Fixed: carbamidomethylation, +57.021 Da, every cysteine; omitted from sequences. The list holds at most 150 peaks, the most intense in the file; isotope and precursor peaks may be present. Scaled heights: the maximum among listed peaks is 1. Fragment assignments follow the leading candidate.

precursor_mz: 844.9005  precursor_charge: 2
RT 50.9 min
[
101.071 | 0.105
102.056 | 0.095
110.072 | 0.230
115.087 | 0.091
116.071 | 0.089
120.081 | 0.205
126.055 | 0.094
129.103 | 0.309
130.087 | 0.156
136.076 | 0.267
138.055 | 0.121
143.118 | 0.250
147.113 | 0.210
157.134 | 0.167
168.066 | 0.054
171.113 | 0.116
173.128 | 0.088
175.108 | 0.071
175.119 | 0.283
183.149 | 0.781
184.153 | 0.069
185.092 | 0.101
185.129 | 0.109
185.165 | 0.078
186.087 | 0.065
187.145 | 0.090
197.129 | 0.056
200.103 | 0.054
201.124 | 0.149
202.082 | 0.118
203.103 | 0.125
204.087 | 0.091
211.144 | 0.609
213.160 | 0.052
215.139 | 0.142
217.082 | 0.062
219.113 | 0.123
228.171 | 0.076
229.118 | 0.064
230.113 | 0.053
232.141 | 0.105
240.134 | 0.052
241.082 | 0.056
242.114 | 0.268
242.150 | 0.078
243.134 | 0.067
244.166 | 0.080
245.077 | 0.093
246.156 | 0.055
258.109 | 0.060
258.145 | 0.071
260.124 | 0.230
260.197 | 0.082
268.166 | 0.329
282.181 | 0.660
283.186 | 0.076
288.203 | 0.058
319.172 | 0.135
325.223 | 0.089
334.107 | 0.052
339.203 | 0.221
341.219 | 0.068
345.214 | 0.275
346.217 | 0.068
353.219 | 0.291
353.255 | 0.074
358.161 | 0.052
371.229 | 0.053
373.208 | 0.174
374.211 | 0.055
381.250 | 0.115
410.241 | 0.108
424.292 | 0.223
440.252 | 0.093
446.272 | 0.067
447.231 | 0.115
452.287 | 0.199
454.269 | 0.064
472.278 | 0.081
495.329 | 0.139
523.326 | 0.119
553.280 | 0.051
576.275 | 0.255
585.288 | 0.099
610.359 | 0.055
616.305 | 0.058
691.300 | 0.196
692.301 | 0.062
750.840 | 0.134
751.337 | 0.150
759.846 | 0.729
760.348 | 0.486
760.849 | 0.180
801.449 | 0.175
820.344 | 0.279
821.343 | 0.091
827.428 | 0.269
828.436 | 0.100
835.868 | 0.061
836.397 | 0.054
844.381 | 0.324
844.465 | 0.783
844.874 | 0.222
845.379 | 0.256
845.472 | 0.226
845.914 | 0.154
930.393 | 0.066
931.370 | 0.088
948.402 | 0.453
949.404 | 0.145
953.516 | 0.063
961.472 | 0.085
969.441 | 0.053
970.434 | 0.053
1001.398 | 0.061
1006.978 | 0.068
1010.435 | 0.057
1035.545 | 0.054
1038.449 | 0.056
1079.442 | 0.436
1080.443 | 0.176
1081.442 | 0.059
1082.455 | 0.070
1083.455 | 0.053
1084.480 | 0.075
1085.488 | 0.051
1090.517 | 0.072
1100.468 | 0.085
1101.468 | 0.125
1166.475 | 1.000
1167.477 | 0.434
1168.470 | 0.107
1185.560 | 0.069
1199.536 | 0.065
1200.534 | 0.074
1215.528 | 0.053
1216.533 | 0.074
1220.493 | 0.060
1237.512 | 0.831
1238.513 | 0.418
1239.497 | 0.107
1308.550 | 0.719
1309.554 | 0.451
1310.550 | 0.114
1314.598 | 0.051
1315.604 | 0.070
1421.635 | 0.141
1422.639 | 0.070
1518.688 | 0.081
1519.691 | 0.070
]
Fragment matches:
175.12	y1 +R
232.14	y2 +G
319.17	y3 +S
447.23	y4 +Q
576.28	y5 +E
691.30	y6 +D
820.34	y7 +E
948.40	y8 +Q
1079.44	y9 +M
1166.48	y10 +S
1237.51	y11 +A
1308.55	y12 +A
1421.64	y13 +L
1518.69	y14 +P
759.85	y14^2+
171.11	b2 +GL
268.17	b3 +P
381.25	b4 +L
452.29	b5 +A
523.33	b6 +A
610.36	b7 +S
930.39	y8-18
931.37	y8-17
1220.49	y11-17
750.84	y14-18^2+
751.34	y14-17^2+
143.12	a2
353.26	a4
424.29	a5
495.33	a6
157.13	internal-LA-28
183.15	internal-LP-28
185.13	internal-LA
211.14	internal-LP
217.08	internal-ED-28
230.11	internal-AAS
245.08	internal-ED
258.11	internal-QE
282.18	internal-PLA
353.22	internal-PLAA
440.25	internal-PLAAS
101.07	imm. Q
102.06	imm. E
184.15	internal-LP-28 iso1
283.19	internal-PLA iso1
692.30	y6 iso1
760.35	y14^2+ iso1
760.85	y14^2+ iso2
821.34	y7 iso1
949.40	y8 iso1
1080.44	y9 iso1
1081.44	y9 iso2
1167.48	y10 iso1
1168.47	y10 iso2
1238.51	y11 iso1
1309.55	y12 iso1
1310.55	y12 iso2
1422.64	y13 iso1
1519.69	y14 iso1
Sequences that fit:
1. GLPLAASMQEDEQSGR: 99%
Modified residues: none
Chemical formula: C68H113N21O27S
Theoretical neutral mass: 1687.7835 Da
Bonds covered: 14 of 15
Protein: Vesicle-trafficking protein SEC22b (SEC22B, O75396)
Observed mass: 1687.786 Da

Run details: Source organism: Homo sapiens. Sample conditions: material: bladder tissue; method: LC-MS/MS, Q Exactive HF. Method used for fragmentation: HCD.